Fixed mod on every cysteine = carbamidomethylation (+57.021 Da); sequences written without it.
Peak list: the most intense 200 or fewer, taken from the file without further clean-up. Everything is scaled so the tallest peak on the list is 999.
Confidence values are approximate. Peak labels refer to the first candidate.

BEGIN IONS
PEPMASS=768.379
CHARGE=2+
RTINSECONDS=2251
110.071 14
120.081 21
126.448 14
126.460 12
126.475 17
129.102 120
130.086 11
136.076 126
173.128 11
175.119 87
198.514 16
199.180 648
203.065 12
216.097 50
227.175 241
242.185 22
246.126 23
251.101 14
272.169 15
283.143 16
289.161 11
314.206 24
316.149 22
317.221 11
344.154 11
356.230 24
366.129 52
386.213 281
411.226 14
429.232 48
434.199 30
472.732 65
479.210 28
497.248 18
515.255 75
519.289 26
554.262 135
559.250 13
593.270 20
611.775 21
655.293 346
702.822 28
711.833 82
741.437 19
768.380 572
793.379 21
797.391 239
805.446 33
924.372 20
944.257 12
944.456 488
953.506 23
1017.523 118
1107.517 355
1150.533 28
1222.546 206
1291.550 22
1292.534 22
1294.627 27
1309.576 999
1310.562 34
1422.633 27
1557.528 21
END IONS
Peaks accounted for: imm. F = 120.081, imm. Y = 136.076, y1 = 175.119, a2 = 199.180, internal SD = 203.065, b2 = 227.175, y2 = 289.161, b3 = 314.206, internal ISD = 316.149, internal SDY = 366.129, y3 = 386.213, b4-18 = 411.226, b4 = 429.232, y8^2 = 472.732, internal ISDY = 479.210, y4-18 = 497.248, y4 = 515.255, y9^2 = 554.262, y10^2 = 611.775, y11^2 = 655.293, y12-18^2 = 702.822, y12^2 = 711.833, prec^2 = 768.380, y7 = 797.391, y8 = 944.456, y9 = 1107.517, b10 = 1150.533, y10 = 1222.546, y11 = 1309.576
Proposed peptide: LISDYFN(-17.03)GKEPNR, probability 75% or none of these, probability 25%
Precursor neutral mass: 1534.743 Da

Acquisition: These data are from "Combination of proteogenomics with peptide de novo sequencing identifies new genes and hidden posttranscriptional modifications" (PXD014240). In terms of species, the sample is from Sordaria macrospora. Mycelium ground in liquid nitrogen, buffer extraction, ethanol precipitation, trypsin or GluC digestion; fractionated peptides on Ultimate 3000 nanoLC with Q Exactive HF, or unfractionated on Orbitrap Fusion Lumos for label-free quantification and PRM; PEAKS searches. Peptides were generated by digestion with trypsin.